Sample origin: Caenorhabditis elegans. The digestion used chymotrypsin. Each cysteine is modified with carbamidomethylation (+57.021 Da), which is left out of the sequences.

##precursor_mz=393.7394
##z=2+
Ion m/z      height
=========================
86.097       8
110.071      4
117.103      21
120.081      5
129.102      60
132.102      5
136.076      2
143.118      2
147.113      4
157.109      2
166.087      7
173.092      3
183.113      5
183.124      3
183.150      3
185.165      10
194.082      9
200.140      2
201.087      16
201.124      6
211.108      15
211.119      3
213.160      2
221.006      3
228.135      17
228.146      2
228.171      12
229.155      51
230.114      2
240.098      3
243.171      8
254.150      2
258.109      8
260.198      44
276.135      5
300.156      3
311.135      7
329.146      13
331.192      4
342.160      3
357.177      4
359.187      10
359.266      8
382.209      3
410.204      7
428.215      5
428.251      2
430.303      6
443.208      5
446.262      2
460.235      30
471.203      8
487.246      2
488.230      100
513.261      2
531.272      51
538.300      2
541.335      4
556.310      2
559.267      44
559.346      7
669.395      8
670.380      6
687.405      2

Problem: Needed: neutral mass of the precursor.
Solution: Neutral mass = 2 × (m/z − 1.00728) = 785.464 Da.

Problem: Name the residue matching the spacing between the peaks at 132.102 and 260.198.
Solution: For a gap of 128.096, the match is lysine (K), with residue mass 128.095.

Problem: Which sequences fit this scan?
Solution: VQEAVKL
Reliability: 99%

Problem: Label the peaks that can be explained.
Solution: {"132.102": "y(1)", "260.198": "y(2)", "359.266": "y(3)", "430.303": "y(4)", "559.346": "y(5)", "687.405": "y(6)", "228.135": "b(2)", "357.177": "b(3)", "428.215": "b(4)", "243.171": "y(2)-NH3", "541.335": "y(5)-H2O", "669.395": "y(6)-H2O", "670.380": "y(6)-NH3", "211.108": "b(2)-NH3", "410.204": "b(4)-H2O", "200.140": "a(2)", "300.156": "int(EAV)", "311.135": "int(QEA-H2O)", "329.146": "int(QEA)", "428.251": "int(EAVK)", "86.097": "immonium L/I"}

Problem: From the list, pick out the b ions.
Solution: b2, b3 and b4.

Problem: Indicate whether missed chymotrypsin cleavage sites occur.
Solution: Zero.